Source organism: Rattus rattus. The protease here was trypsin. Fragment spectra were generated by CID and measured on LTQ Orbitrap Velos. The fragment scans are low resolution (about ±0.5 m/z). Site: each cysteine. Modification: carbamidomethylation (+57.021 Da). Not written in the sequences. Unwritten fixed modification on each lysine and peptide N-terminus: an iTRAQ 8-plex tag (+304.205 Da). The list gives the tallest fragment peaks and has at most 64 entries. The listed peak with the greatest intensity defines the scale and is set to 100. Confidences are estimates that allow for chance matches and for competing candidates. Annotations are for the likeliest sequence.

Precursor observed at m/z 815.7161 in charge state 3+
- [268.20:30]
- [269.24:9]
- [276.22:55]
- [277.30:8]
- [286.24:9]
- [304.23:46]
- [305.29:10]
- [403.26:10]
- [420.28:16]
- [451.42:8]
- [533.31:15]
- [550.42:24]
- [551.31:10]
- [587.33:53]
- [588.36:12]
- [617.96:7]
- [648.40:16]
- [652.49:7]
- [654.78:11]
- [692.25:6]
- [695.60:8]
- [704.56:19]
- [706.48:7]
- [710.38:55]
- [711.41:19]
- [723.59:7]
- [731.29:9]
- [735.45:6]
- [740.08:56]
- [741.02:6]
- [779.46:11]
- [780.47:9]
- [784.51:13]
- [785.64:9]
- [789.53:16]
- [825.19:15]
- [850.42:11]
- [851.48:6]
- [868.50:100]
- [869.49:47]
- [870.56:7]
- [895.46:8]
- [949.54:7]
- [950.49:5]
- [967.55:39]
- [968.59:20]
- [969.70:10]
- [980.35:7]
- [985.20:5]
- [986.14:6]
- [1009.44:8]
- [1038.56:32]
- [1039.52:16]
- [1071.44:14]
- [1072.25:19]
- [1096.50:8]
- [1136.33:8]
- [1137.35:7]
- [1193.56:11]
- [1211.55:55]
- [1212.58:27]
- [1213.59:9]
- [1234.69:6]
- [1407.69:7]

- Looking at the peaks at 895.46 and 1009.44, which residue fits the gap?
  The spacing comes out at 113.98. That corresponds to asparagine (N), residue mass 114.04.

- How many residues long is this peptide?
  19 residues.

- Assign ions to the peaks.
  304.23	y2
403.26	y3
550.42	y4
710.38	y5
967.55	y8
1038.56	y9
1234.69	y11
617.96	y11^2+
420.28	b1
648.40	b3
735.45	b4
895.46	b5
1009.44	b6
1096.50	b7
1211.55	b8
654.78	b9^2+
1407.69	b10
704.56	b10^2+
740.08	b11^2+
789.53	b12^2+
825.19	b13^2+
1071.44	b17^2+
1136.33	b18^2+
286.24	y2-18
779.46	y6-18
850.42	y7-18
949.54	y8-18
1193.56	b8-18
695.60	b10-18^2+
533.31	b2 or y4-17
868.50	y7 or b14^2+
551.31	y4 isotope
711.41	y5 isotope
968.59	y8 isotope
1039.52	y9 isotope
1212.58	b8 isotope

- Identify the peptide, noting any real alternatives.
  DLDSCNSDPVAVASCFVER [99%]

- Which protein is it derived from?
  Pleckstrin homology and RhoGEF domain containing G3 (Plekhg3, A0ABK0LLV4, Rattus norvegicus), residues 234 to 252; number of other genes with the same peptide: 1.

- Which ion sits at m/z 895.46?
  The m/z 895.46 peak is b5, meaning the first 5 residues (DLDSC), charge 1+.

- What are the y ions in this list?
  y2, y3, y4, y5, y8, y9 and y11.